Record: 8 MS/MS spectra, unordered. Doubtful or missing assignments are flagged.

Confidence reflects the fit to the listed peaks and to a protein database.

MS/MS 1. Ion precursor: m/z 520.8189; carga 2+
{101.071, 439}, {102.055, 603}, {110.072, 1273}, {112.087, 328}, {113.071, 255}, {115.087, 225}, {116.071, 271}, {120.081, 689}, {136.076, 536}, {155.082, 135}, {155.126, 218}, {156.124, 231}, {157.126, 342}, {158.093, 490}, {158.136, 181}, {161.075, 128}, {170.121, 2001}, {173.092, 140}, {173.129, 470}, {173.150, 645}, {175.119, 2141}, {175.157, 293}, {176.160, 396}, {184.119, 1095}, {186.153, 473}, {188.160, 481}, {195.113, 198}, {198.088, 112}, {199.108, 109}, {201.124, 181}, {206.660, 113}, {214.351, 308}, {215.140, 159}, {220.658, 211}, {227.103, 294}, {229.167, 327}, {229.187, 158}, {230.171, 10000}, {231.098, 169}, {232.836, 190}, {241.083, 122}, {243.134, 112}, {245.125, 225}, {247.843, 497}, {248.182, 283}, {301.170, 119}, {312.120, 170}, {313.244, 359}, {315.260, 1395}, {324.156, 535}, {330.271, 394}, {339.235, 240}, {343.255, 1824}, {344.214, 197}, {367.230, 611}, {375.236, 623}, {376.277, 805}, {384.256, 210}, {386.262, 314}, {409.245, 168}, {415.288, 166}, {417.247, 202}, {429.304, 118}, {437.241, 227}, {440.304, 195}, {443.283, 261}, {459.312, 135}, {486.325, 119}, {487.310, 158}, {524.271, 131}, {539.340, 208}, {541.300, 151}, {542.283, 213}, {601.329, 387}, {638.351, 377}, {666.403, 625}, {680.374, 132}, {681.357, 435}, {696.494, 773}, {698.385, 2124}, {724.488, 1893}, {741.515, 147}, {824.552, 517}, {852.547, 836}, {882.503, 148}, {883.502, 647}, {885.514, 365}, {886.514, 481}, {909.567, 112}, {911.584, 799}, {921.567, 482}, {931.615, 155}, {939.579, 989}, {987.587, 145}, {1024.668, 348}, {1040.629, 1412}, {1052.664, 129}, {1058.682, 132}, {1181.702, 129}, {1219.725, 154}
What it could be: no confident match

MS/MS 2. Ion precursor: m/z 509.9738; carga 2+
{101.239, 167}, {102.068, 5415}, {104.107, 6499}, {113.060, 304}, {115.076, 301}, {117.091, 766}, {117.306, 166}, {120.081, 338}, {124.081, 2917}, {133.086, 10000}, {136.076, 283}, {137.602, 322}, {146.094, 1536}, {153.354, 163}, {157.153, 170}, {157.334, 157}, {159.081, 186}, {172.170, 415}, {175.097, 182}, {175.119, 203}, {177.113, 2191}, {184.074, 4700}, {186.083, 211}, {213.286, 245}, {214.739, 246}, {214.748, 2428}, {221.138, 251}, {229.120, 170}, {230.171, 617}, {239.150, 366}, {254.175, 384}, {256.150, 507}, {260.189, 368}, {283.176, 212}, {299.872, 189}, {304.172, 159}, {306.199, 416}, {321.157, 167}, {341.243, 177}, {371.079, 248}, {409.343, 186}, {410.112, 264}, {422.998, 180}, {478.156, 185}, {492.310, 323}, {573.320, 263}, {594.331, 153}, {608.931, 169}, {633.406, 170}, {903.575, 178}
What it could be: no confident match

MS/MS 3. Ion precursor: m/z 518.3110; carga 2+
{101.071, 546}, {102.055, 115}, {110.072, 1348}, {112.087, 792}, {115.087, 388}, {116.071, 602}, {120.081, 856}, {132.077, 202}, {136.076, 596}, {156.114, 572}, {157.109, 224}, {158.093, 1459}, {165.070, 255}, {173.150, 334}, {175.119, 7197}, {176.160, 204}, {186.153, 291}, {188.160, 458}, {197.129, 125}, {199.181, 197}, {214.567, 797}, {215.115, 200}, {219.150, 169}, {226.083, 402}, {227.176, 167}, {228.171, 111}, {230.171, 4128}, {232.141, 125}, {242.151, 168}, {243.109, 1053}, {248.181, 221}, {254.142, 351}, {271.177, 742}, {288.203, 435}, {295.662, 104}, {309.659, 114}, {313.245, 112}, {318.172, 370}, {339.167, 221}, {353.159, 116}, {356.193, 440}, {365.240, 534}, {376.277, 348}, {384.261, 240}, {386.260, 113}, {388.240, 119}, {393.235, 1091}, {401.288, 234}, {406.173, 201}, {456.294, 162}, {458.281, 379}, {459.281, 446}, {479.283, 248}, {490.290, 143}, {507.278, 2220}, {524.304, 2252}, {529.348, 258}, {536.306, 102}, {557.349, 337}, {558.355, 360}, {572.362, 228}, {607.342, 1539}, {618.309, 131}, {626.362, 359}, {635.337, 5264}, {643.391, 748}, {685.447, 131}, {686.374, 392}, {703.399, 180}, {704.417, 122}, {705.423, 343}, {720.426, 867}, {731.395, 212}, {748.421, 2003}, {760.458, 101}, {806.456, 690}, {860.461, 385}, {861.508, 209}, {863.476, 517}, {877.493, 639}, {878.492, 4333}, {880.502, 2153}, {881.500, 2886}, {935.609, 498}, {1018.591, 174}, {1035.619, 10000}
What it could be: none found

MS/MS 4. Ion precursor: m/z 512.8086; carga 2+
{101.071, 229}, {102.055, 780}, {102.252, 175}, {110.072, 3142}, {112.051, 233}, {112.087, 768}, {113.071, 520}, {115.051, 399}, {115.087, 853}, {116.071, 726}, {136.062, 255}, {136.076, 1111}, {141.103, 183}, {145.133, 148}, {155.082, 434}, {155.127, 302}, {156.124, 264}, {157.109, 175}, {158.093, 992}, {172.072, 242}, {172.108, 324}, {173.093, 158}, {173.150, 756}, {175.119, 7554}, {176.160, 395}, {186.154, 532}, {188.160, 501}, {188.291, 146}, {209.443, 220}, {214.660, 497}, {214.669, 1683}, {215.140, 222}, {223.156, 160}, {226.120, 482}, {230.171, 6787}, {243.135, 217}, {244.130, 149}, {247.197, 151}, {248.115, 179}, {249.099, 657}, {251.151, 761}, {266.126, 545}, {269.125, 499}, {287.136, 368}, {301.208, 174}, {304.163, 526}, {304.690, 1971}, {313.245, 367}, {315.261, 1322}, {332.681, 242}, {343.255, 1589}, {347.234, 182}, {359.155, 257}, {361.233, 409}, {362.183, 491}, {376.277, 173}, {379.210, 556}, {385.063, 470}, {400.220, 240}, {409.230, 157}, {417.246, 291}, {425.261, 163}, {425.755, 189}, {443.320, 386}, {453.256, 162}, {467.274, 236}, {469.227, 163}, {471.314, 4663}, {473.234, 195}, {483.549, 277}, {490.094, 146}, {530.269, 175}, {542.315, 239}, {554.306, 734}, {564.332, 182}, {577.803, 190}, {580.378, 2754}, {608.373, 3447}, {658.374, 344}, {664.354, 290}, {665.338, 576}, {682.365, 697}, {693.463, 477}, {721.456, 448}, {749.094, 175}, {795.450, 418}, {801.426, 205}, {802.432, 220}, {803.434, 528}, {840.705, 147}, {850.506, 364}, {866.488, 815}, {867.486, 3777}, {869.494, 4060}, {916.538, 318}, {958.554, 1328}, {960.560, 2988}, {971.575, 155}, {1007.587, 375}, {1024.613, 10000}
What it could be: no peptide assigned

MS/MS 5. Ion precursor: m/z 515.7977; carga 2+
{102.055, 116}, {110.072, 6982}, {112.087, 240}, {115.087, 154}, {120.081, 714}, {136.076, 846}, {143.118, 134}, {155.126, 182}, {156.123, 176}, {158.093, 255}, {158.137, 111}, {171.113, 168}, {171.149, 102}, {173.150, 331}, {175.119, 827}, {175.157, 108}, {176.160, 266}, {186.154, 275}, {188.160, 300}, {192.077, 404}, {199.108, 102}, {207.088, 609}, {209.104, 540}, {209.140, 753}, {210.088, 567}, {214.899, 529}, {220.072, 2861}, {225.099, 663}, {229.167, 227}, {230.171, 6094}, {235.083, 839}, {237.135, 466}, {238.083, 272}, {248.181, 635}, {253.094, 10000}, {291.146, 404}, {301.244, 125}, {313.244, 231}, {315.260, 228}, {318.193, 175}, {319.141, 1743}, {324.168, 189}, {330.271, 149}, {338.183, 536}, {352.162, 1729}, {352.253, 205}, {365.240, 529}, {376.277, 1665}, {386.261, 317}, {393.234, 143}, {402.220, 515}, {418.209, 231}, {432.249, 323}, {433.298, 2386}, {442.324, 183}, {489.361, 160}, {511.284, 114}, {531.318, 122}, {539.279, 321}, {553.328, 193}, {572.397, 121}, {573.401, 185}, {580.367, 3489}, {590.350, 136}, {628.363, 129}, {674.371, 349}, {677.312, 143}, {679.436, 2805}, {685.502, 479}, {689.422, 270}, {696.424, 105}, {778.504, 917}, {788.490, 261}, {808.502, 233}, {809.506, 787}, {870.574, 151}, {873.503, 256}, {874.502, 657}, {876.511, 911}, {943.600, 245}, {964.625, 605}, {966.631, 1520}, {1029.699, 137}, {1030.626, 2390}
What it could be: not identified

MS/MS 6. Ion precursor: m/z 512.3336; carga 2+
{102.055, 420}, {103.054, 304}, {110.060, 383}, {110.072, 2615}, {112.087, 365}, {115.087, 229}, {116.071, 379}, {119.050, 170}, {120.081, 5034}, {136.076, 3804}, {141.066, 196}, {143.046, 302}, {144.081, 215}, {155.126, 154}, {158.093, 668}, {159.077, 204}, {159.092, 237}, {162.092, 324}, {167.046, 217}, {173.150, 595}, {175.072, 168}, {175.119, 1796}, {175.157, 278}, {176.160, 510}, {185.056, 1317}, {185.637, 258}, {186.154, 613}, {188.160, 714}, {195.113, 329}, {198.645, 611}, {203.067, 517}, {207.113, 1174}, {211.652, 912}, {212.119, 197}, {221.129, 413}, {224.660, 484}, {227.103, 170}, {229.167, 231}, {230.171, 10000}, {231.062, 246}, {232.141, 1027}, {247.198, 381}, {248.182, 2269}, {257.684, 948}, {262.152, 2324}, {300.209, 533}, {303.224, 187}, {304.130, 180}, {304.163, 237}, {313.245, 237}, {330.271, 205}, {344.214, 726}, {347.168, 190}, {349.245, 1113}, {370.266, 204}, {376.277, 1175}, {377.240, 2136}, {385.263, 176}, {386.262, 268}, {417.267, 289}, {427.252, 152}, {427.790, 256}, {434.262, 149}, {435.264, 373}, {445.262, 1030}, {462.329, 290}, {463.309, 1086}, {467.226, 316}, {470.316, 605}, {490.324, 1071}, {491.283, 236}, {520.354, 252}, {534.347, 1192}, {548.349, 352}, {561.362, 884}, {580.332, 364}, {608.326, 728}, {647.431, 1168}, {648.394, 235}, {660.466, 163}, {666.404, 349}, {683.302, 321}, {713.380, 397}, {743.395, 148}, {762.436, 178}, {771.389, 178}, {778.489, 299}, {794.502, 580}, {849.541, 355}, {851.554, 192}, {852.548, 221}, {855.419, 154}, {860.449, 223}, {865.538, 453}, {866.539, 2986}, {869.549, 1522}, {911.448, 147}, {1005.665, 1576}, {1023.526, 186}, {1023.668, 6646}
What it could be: none found

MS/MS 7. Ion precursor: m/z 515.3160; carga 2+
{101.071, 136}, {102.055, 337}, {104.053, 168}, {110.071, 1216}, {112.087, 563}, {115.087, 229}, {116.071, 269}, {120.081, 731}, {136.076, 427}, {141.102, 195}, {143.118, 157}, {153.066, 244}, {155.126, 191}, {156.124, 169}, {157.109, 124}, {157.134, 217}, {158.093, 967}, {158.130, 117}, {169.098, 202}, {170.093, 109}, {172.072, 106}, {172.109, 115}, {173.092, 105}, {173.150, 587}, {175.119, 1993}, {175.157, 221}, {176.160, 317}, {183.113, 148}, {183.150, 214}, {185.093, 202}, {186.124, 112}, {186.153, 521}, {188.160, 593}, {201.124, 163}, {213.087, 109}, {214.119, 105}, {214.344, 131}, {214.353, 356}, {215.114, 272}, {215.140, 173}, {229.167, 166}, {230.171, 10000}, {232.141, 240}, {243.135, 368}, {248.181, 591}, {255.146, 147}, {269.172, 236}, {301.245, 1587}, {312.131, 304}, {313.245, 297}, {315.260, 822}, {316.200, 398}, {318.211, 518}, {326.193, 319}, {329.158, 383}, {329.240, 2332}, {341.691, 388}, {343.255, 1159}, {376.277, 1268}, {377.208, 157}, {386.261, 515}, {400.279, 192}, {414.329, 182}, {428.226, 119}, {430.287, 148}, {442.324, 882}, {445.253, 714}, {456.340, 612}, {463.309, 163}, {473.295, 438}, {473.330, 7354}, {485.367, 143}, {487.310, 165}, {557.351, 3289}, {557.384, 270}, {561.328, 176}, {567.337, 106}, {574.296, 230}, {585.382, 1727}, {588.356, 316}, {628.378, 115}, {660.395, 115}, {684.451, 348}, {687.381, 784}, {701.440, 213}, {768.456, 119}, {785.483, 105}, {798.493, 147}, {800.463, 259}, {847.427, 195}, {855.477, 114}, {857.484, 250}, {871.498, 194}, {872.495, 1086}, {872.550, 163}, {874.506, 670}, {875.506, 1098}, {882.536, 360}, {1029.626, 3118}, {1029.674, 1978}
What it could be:
1. [+229.1629]-IIEVNGR, 40%
2. [+229.1629]-ILEVNGR, 40%
Labelled peaks (first sequence): E immonium 102.055; R-NH3 immonium 112.087; y1-H2O 157.109; y1-NH3 158.093; y1 175.119; y2-NH3 215.114; tag ion 230.171; y2 232.141; a1 315.260; y3-NH3 329.158; b1 343.255; y4-NH3 428.226; y4 445.253; b2 456.340; a3 557.384; y5 574.296; b3 585.382; b4 684.451; y6 687.381; b5 798.493; p 1029.626

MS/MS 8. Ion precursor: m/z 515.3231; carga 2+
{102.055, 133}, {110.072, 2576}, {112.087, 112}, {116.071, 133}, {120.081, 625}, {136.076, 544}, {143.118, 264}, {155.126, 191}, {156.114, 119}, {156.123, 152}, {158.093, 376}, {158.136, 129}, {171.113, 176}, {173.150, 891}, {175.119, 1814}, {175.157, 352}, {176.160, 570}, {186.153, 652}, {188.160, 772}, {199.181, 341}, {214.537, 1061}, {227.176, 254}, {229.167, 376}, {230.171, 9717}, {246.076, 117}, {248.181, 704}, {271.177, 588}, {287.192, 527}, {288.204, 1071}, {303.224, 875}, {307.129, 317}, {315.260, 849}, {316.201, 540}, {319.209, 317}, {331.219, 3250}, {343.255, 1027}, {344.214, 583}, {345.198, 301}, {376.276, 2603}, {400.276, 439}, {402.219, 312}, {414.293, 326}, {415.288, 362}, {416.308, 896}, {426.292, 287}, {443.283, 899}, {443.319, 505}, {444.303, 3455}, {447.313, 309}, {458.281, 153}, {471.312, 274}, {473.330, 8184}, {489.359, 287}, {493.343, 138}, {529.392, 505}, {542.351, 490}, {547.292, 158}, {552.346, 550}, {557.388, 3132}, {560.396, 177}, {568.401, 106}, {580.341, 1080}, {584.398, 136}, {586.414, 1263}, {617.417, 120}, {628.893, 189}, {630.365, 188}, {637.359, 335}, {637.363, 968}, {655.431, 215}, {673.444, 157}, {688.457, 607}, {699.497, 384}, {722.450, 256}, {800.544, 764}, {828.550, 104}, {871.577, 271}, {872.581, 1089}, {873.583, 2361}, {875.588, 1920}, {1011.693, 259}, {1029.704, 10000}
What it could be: unknown

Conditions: Source species: Homo sapiens. Recorded for this sample: strain: iPSC line with NKX2-1 GFP and SFTPC tdTomato reporters; material: iPSC-derived alveolar epithelial type 2 cells; genotype: doxycycline-inducible KRAS G12D in AAVS1; extract: whole proteome; tmt mix: doxycycline vs vehicle. For digestion, trypsin was used. For these measurements the instrument was Q Exactive HF-X. Multiply charged fragments may be listed at their singly charged m/z, since the data were charge-deconvoluted.